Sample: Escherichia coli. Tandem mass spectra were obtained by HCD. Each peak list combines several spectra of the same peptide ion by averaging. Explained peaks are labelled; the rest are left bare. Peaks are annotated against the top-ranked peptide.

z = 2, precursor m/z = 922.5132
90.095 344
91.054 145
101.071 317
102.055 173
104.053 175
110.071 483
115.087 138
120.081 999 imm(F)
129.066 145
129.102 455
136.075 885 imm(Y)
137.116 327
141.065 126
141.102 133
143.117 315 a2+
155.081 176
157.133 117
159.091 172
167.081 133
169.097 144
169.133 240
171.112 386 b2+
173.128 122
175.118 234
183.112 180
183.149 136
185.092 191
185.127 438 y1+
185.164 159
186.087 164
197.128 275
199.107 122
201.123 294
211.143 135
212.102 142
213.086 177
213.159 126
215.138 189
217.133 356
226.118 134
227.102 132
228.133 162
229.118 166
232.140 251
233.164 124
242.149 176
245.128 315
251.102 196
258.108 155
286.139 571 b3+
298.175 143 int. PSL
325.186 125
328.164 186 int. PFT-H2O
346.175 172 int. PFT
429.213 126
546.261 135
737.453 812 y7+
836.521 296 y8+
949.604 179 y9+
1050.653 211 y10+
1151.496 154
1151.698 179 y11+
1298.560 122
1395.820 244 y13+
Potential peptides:
* VADYPFTTLVPSLGVVR(+10.01) [firm, 99%]
Modifications: a heavy SILAC label on R17
Monoisotopic mass: 1843.0119 Da
Protein: GTPase ObgE/CgtA (obgE, P42641)
Protein's organism: Escherichia coli